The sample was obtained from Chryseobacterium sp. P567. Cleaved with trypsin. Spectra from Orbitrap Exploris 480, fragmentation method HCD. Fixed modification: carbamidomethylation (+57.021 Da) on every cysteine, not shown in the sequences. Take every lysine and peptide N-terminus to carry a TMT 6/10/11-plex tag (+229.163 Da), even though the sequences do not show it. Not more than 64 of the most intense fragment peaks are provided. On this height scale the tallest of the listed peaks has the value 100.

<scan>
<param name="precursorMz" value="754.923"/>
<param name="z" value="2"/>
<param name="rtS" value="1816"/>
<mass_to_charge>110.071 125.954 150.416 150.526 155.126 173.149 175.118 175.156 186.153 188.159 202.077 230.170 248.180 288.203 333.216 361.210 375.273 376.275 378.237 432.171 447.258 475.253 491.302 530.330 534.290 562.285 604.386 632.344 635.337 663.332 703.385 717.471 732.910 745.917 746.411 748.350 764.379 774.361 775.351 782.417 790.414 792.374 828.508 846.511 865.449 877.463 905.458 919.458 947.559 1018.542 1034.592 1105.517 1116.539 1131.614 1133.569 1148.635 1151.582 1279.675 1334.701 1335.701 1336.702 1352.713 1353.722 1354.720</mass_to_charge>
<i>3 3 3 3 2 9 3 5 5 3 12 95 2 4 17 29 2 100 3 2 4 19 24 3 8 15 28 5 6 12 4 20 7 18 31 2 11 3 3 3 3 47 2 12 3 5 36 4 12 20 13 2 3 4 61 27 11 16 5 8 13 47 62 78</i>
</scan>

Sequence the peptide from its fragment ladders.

The precursor ion (m/z 754.923, charge 2+) has a neutral mass of 1507.831 Da.

y series (read from the C-terminus; start 19.018, water plus a proton):
y1 376.275: +357.257 = K(+229.16)
y2 491.302: +115.027 = D
y3 604.386: +113.084 = L/I
y4 717.471: +113.085 = L/I
y5 846.511: +129.040 = E
y6 947.559: +101.048 = T
y7 1034.592: +87.033 = S
y8 1148.635: +114.043 = N
Mass difference, last y ion to MH+: 360.20 = M with the terminal +229.16

b ions: N-terminus first, starting mass one proton (1.007):
b1 361.210: +360.203 = M with the terminal +229.16
b2 475.253: +114.043 = N
b3 562.285: +87.032 = S
b4 663.332: +101.047 = T
b5 792.374: +129.042 = E
b6 905.458: +113.084 = L/I
b7 1018.542: +113.084 = L/I
b8 1133.569: +115.027 = D
From the final b ion to the whole peptide (MH+ minus water): 357.26 = K(+229.16)

MNSTEILDK, calculated mass 1507.832 Da, is the peptide that was matched. The steps do not tell L from I, so the letters chosen there are not shown by the ladders.

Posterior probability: 99%
Peak assignments: cleaved tag (230.170); a1 (333.216); b1 (361.210); y1 (376.275); int. NSTE (432.171); a2 (447.258); b2 (475.253); y2 (491.302); a3 (534.290); b3 (562.285); y3 (604.386); a4 (635.337); b4 (663.332); y4 (717.471); parent-H2O++ (745.917); parent-NH3++ (746.411); a5 (764.379); b5-H2O (774.361); b5-NH3 (775.351); b5 (792.374); y5-H2O (828.508); y5 (846.511); a6 (877.463); b6 (905.458); y6 (947.559); b7 (1018.542); y7 (1034.592); b8-NH3 (1116.539); y8-NH3 (1131.614); b8 (1133.569); y8 (1148.635)